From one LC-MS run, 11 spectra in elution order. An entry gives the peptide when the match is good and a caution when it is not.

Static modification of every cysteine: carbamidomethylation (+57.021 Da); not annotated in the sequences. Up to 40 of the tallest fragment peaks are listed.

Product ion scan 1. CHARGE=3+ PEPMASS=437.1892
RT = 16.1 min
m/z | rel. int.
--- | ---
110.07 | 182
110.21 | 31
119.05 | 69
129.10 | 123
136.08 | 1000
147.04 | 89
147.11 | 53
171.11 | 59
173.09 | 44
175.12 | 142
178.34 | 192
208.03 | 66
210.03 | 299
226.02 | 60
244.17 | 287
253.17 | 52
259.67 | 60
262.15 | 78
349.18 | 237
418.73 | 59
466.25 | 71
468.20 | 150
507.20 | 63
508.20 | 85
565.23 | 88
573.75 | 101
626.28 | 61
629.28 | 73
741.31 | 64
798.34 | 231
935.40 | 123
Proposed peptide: YPNHGDNYSSR
Reliability: very high
Annotation: 175.12: y1 | 262.15: y2 | 349.18: y3 | 626.28: y5 | 741.31: y6 | 798.34: y7 | 935.40: y8 | 468.20: y8++ | 573.75: y10++ | 565.23: y10-NH3++ | 110.07: imm(H) | 136.08: imm(Y)

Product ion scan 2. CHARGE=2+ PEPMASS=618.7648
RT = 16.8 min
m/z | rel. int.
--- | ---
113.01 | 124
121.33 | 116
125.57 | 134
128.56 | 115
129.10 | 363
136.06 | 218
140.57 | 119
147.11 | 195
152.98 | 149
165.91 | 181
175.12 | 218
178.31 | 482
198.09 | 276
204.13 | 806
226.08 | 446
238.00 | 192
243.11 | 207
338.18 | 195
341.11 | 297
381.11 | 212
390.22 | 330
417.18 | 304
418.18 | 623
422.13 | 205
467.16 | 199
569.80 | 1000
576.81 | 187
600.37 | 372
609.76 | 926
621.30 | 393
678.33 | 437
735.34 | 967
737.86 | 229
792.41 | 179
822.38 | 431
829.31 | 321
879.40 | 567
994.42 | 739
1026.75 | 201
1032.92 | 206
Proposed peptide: QNDGSGGGSSWGK
Reliability: very high
Annotation: 147.11: y1 | 204.13: y2 | 390.22: y3 | 621.30: y6 | 678.33: y7 | 735.34: y8 | 822.38: y9 | 879.40: y10 | 994.42: y11 | 243.11: b2 | 129.10: y1-H2O | 226.08: b2-NH3 | 341.11: b3-NH3 | 829.31: b10-H2O | 609.76: p-H2O++

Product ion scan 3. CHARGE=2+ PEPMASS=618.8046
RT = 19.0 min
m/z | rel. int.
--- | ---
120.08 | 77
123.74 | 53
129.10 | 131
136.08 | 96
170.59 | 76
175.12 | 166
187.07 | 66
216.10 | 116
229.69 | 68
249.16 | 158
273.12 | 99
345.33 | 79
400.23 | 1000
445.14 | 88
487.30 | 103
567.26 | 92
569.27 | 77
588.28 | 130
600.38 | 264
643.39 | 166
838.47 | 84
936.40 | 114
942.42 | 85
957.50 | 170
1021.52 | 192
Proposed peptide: SQGSSM[+15.9949]GVVVNR
Reliability: high
Annotation: 175.12: y1 | 487.30: y4 | 643.39: y6 | 1021.52: y10 | 216.10: b2 | 273.12: b3

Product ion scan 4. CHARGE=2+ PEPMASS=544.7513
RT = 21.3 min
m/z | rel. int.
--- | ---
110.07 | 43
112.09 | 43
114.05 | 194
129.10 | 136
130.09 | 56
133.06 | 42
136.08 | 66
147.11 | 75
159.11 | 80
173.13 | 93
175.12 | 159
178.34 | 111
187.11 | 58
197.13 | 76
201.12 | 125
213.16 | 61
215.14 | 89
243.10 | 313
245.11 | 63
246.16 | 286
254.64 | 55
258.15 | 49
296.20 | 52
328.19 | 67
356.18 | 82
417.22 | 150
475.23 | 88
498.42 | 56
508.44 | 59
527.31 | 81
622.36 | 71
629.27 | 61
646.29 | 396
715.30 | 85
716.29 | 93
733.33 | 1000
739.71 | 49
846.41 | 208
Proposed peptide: [+42.0106]-AEISGNGGDAR
Reliability: very high
Annotation: 175.12: y1 | 246.16: y2 | 475.23: y5 | 646.29: y7 | 733.33: y8 | 846.41: y9 | 114.05: b1 | 243.10: b2 | 356.18: b3 | 629.27: y7-NH3 | 716.29: y8-NH3 | 328.19: a3 | 173.13: int. IS-CO | 201.12: int. IS | 258.15: int. ISG | 112.09: imm(R-NH3)

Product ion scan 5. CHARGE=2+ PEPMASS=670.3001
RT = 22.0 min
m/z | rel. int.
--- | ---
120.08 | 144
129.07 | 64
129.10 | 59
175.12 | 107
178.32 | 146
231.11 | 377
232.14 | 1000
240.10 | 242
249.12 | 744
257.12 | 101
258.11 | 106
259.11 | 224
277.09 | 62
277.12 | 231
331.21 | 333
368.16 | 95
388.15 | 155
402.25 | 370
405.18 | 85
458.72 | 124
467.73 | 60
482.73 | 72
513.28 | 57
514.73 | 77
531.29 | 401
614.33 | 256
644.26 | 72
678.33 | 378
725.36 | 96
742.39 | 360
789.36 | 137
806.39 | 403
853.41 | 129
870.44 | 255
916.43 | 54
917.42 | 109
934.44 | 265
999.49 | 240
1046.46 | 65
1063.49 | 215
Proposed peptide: EFEQQM[+15.9949]EAVGR
Reliability: very high
Annotation: 175.12: y1 | 232.14: y2 | 331.21: y3 | 402.25: y4 | 531.29: y5 | 678.33: y6 | 806.39: y7 | 934.44: y8 | 467.73: y8++ | 1063.49: y9 | 277.12: b2 | 513.28: y5-H2O | 614.33: y6-CH4SO | 742.39: y7-CH4SO | 789.36: y7-NH3 | 870.44: y8-CH4SO | 916.43: y8-H2O | 917.42: y8-NH3 | 458.72: y8-H2O++ | 999.49: y9-CH4SO | 1046.46: y9-NH3 | 259.11: b2-H2O | 388.15: b3-H2O | 644.26: b5-H2O | 249.12: a2 | 240.10: int. EQ-H2O | 257.12: int. QQ | 258.11: int. EQ | 277.09: int. M[+15.9949]E | 405.18: int. FEQ | 120.08: imm(F)

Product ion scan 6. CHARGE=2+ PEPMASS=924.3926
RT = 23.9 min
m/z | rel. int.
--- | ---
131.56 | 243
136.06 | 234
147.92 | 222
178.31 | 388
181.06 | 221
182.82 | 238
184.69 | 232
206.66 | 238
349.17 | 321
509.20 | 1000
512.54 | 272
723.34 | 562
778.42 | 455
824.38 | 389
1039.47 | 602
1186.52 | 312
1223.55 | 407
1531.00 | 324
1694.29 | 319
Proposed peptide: LSACETM[+15.9949]GSATTICSDK
Reliability: high
Annotation: 349.17: y3 | 509.20: y4 | 723.34: y6 | 824.38: y7 | 1039.47: y10 | 1186.52: y11

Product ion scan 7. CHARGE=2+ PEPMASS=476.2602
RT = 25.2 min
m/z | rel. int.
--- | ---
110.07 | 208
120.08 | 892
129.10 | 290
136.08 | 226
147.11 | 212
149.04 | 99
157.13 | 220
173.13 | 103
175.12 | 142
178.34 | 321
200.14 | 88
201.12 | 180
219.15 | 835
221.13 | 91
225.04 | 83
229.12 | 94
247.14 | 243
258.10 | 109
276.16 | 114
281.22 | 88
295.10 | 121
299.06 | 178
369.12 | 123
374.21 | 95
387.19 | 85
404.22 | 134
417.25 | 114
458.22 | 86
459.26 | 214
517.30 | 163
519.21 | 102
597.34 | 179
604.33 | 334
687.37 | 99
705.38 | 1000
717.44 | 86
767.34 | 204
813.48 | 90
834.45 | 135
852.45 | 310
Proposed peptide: VFTSLQEK
Reliability: low
Lower-ranked matches: VFTSIQEK - low
Annotation for the first candidate: 147.11: y1 | 276.16: y2 | 404.22: y3 | 517.30: y4 | 604.33: y5 | 705.38: y6 | 852.45: y7 | 247.14: b2 | 129.10: y1-H2O | 387.19: y3-NH3 | 687.37: y6-H2O | 834.45: y7-H2O | 219.15: a2 | 173.13: int. SL-CO | 201.12: int. SL | 458.22: int. SLQE | 120.08: imm(F)

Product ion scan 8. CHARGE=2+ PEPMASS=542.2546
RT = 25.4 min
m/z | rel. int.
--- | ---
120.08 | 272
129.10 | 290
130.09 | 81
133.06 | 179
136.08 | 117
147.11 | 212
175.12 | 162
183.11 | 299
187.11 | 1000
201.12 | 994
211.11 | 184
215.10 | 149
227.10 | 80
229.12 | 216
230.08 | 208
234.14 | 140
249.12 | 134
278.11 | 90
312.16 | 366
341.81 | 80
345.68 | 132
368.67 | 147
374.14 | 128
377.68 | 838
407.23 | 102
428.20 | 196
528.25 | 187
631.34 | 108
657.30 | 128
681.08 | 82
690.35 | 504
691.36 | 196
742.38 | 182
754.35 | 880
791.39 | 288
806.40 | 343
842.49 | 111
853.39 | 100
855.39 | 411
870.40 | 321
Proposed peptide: EVTPEM[+15.9949]FSK
Reliability: very high
Annotation: 147.11: y1 | 234.14: y2 | 528.25: y4 | 657.30: y5 | 754.35: y6 | 377.68: y6++ | 855.39: y7 | 428.20: y7++ | 229.12: b2 | 129.10: y1-H2O | 130.09: y1-NH3 | 690.35: y6-CH4SO | 345.68: y6-CH4SO++ | 368.67: y6-H2O++ | 791.39: y7-CH4SO | 211.11: b2-H2O | 312.16: b3-H2O | 201.12: a2 | 227.10: int. PE | 374.14: int. PEM[+15.9949] | 120.08: imm(F)

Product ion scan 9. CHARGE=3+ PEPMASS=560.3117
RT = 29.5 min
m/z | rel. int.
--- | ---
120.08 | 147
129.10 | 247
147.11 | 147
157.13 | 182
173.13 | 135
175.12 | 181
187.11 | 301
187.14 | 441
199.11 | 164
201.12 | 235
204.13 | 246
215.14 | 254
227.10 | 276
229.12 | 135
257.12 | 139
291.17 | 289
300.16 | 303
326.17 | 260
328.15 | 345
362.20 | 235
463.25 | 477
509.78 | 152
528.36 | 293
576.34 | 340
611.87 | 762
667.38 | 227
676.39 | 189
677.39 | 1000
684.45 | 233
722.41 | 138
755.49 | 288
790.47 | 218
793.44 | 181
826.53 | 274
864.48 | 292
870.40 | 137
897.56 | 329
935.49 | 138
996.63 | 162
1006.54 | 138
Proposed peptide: [+42.0106]-ADVEPEVAAAGVPKKR
Reliability: high
Annotation: 175.12: y1 | 528.36: y4 | 684.45: y6 | 755.49: y7 | 826.53: y8 | 897.56: y9 | 996.63: y10 | 611.87: y12++ | 676.39: y13++ | 328.15: b3 | 667.38: y13-H2O++ | 300.16: a3 | 326.17: int. VEP

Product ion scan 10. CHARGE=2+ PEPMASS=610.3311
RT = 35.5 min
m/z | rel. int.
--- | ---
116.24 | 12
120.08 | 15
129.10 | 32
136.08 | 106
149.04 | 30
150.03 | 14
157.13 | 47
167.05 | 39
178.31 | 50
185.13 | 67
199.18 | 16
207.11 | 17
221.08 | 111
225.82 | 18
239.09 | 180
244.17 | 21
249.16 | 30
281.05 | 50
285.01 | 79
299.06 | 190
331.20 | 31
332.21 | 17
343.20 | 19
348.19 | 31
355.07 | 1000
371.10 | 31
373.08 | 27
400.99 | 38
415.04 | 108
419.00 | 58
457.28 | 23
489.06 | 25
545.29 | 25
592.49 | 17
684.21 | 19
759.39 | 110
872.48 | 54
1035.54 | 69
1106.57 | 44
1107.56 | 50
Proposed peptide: IAYIDVVDSPK
Reliability: very high
Annotation: 244.17: y2 | 331.20: y3 | 545.29: y5 | 759.39: y7 | 872.48: y8 | 1035.54: y9 | 1106.57: y10 | 185.13: b2 | 348.19: b3 | 129.10: y1-H2O | 157.13: a2 | 136.08: imm(Y)

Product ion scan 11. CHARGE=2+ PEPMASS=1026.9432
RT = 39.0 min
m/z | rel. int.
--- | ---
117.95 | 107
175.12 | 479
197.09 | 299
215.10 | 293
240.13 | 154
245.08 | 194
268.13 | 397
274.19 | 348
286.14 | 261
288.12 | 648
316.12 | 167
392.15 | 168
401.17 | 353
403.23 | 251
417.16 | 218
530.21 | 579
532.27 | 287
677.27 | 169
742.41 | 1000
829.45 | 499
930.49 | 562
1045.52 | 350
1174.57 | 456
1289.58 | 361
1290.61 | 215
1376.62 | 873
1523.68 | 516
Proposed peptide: [+42.0106]-ATADEFSDEDTSPIEEVR
Reliability: very high
Annotation: 175.12: y1 | 274.19: y2 | 403.23: y3 | 532.27: y4 | 742.41: y6 | 829.45: y7 | 930.49: y8 | 1045.52: y9 | 1174.57: y10 | 1289.58: y11 | 1376.62: y12 | 1523.68: y13 | 215.10: b2 | 286.14: b3 | 401.17: b4 | 530.21: b5 | 677.27: b6 | 197.09: b2-H2O | 268.13: b3-H2O | 245.08: int. DE | 288.12: int. TAD | 316.12: int. ADE | 392.15: int. DEF | 417.16: int. TADE

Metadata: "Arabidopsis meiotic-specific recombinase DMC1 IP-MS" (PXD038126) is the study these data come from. Source organism: Arabidopsis thaliana. The study searched for regulators of the meiotic recombinase DMC1 stability in Arabidopsis by anti-FLAG immunoprecipitation-mass spectrometry of DMC1-FLAG transgenic plants, with empty-vector (FLAG) plants used to remove background interactors. Candidate interactors were analysed for GO enrichment and DMC1 ubiquitination sites were mapped. Sample conditions: treatment: anti-FLAG immunoprecipitation. Digest: trypsin. Peptides were fragmented with HCD and the spectra were recorded on Orbitrap Fusion Lumos.